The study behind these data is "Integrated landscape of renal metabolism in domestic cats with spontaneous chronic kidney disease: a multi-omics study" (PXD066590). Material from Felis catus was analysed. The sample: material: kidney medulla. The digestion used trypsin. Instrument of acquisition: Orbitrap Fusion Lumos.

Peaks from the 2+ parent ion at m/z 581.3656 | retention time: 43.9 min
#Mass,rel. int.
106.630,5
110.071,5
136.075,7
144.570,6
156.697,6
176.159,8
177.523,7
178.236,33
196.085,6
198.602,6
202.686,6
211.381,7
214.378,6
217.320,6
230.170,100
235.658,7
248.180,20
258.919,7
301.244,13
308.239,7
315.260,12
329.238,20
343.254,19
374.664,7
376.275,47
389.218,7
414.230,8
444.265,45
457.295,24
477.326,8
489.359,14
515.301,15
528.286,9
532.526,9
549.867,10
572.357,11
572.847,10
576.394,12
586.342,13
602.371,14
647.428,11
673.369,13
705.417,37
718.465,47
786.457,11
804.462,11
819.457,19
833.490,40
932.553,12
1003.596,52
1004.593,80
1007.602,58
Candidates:
- [TMT6plex]-VDAASLK[TMT6plex] (99%)
Molecular formula: C46[13C]8H94N10[15N]2O15
Calculated monoisotopic mass: 1160.7171 Da
Error: -0.4 ppm
Intensity explained: 43%
Protein: Decorin (DCN, A0ABI7XAI6)
Species: Felis catus
Observed mass: 1160.717 Da
Interpreted peaks: 376.275 y1+; 489.359 y2+; 576.394 y3+; 647.428 y4+; 718.465 y5+; 833.490 y6+; 329.238 b1+; 444.265 b2+; 515.301 b3+; 586.342 b4+; 673.369 b5+; 786.457 b6+; 301.244 a1+; 572.357 parent-H2O++; 572.847 parent-NH3++; 230.170 tag ion